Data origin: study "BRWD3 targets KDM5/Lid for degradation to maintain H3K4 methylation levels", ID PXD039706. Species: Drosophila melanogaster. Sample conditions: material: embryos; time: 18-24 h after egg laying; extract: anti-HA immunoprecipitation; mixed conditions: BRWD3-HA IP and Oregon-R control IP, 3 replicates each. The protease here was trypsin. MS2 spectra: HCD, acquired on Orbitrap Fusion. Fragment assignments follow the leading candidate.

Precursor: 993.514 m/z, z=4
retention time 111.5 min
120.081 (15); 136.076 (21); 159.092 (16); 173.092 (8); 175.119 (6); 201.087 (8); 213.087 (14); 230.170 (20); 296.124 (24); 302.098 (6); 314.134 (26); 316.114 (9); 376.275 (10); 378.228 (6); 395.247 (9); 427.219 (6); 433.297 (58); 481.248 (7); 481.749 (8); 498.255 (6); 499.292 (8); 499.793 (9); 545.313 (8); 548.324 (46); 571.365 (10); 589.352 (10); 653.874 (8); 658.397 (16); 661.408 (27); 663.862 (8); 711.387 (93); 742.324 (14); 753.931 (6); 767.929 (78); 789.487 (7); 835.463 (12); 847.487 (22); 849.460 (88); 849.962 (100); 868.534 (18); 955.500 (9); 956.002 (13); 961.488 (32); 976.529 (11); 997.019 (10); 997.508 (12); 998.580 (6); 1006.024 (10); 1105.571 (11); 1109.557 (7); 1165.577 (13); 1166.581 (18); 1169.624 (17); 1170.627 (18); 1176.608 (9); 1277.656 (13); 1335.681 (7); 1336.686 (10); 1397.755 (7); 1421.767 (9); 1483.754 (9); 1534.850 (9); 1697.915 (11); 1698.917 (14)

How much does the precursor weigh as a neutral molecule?
Mass (neutral) 3970.027 Da, computed as (m/z − 1.00728) × 4.

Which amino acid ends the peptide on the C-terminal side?
Lysine [K].

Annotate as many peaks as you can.
y1+ = 376.275, y2+ = 433.297, y3+ = 548.324, y4+ = 661.408, y5+ = 847.487, y6+ = 976.529, y7+ = 1105.571, y8+ = 1176.608, y9+ = 1277.656, b3+ = 789.487, b3++ = 395.247, b6++ = 589.352, b7++ = 653.874, b8+ = 1421.767, b8++ = 711.387, b9+ = 1534.850, b9++ = 767.929, b10+ = 1697.915, b10++ = 849.460, b12++ = 955.500, b13++ = 1006.024, b13-H2O++ = 997.019, b13-NH3++ = 997.508, TA internal = 173.092, AE internal = 201.087, PD internal = 213.087, PDT-H2O internal = 296.124, PDT internal = 314.134, AED internal = 316.114, PDTL internal = 427.219, PDTLA internal = 498.255, Imm-F = 120.081, Imm-Y = 136.076, Imm-W = 159.092, cleaved tag = 230.170, b10++ iso1 = 849.962, b12++ iso1 = 956.002, b10+ iso1 = 1698.917

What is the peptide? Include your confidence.
1) (tmt)-K(tmt)SDLFQEDLYPDTLAEDAAITAEEWIDGK(tmt) | high, 99%

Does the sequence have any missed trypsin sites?
Missed sites: 1, after K1.